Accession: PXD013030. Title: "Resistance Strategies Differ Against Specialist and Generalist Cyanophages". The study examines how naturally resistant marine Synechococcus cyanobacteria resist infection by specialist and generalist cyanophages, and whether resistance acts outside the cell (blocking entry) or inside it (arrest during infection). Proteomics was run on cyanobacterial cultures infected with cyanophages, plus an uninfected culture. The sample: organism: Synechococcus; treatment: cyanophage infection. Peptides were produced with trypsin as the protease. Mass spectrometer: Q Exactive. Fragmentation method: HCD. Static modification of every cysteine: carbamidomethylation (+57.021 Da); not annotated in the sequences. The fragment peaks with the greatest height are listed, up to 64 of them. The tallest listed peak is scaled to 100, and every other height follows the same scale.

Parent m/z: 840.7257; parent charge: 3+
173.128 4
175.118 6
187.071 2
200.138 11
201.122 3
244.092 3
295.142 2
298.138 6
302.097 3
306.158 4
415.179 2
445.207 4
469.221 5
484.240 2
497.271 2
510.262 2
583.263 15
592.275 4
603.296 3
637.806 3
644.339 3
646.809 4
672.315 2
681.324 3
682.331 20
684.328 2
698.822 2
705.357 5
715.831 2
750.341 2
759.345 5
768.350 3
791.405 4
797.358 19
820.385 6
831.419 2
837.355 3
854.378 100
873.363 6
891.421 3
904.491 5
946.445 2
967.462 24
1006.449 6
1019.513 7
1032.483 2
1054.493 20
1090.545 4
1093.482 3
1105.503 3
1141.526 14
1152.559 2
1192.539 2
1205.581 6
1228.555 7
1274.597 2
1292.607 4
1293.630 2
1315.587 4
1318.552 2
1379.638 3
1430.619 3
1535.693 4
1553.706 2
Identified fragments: 175.118 y1, 306.158 y2, 469.221 y3, 583.263 y4, 682.331 y5, 797.358 y6, 854.378 y7, 967.462 y8, 484.240 y8^2, 1054.493 y9, 1141.526 y10, 1228.555 y11, 1315.587 y12, 1430.619 y13, 200.138 b2, 497.271 b5, 644.339 b6, 791.405 b7, 904.491 b8, 1019.513 b9, 510.262 b9^2, 1090.545 b10, 1205.581 b11, 603.296 b11^2, 1292.607 b12, 646.809 b12^2, 1379.638 b13, 1553.706 b15, 837.355 y7-NH3, 1274.597 b12-H2O, 637.806 b12-H2O^2, 681.324 b13-H2O^2, 1535.693 b15-H2O, 768.350 b15-H2O^2, 173.128 internal-SL-CO, 187.071 internal-DA, 201.122 internal-SL, 295.142 internal-FF, 298.138 internal-PAE, 302.097 internal-DAD, 415.179 internal-LDAD, 445.207 internal-PAEF, 592.275 internal-PAEFF, 705.357 internal-PAEFFL
Peptide: AKPAEFFLDADSSSSLGDVNYMR
Chance of being right: 99%
PTMs: none
Formula: C110H166N28O38S
Precursor error: -3.4 ppm
Intensity explained: 86%
Bonds covered: 19 of 22
Neutral mass: 2519.155 Da